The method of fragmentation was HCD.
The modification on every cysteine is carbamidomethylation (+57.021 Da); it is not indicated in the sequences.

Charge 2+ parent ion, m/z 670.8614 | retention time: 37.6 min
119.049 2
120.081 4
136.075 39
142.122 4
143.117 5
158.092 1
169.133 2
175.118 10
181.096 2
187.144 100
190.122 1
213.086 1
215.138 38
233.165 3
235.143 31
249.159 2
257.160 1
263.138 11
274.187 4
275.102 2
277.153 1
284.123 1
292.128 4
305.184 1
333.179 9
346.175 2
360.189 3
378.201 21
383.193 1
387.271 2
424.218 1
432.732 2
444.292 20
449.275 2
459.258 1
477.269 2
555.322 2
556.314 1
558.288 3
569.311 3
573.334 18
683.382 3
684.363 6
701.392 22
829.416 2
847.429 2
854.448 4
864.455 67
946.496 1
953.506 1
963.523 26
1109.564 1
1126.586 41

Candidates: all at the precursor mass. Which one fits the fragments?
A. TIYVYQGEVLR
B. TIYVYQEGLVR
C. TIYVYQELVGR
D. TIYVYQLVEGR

The answer is B. Matches among the b and y ions: 11 for A, 13 for B, 11 for C and 10 for D.

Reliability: 99%
Fragment annotation:
136.075 → Y immonium
158.092 → y1-NH3
175.118 → y1
187.144 → a2
215.138 → b2
235.143 → internal-YV-CO
249.159 → internal-IY-CO
257.160 → y2-NH3
263.138 → internal-YV
274.187 → y2
277.153 → internal-IY
292.128 → internal-YQ
360.189 → b3-H2O
378.201 → b3
387.271 → y3
424.218 → y7-NH3++
432.732 → y7++
444.292 → y4
449.275 → a4
459.258 → b4-H2O
477.269 → b4
555.322 → y5-H2O
573.334 → y5
683.382 → y6-H2O
684.363 → y6-NH3
701.392 → y6
847.429 → y7-NH3
864.455 → y7
946.496 → y8-NH3
963.523 → y8
1109.564 → y9-NH3
1126.586 → y9